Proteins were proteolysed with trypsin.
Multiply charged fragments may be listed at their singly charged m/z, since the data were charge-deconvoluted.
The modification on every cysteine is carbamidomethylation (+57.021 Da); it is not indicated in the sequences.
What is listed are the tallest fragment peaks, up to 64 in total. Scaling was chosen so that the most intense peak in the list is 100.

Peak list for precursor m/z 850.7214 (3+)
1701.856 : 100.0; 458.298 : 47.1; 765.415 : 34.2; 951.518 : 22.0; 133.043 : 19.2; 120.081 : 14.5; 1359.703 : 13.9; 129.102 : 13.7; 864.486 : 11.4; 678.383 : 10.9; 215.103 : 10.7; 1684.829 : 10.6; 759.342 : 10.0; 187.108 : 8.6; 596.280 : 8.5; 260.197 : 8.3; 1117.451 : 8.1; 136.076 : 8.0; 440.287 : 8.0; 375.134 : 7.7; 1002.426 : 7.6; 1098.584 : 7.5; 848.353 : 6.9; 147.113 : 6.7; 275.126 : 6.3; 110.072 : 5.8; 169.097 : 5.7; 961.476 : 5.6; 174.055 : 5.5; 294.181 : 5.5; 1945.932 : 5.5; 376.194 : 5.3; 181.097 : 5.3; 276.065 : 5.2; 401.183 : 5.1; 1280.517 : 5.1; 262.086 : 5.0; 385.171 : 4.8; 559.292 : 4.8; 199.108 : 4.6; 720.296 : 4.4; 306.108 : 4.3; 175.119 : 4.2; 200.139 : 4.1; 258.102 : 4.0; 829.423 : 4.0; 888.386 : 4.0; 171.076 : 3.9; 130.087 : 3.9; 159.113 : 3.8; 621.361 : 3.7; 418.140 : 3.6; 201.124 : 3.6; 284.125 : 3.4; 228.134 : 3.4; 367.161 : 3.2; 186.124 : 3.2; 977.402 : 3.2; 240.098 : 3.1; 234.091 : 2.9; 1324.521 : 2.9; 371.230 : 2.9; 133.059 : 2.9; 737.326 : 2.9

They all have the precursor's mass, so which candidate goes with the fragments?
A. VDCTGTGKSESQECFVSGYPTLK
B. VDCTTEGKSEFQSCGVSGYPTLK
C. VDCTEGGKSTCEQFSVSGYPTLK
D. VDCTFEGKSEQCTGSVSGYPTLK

Choose C, VDCTEGGKSTCEQFSVSGYPTLK. Totals of matched b and y ions: 9 for A, 9 for B, 13 for C and 10 for D.

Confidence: 0.99
Marked peaks: imm(F) (120.081), y1-H2O (129.102), y1-NH3 (130.087), imm(C(cam)) (133.043), imm(Y) (136.076), y1 (147.113), a2 (187.108), b2 (215.103), y2 (260.197), b3 (375.134), internal CEQ (418.140), y4-H2O (440.287), y4 (458.298), y5 (621.361), y6 (678.383), y7 (765.415), y8 (864.486), y9 (951.518), y10 (1098.584), b12 (1324.521), y18 (1945.932)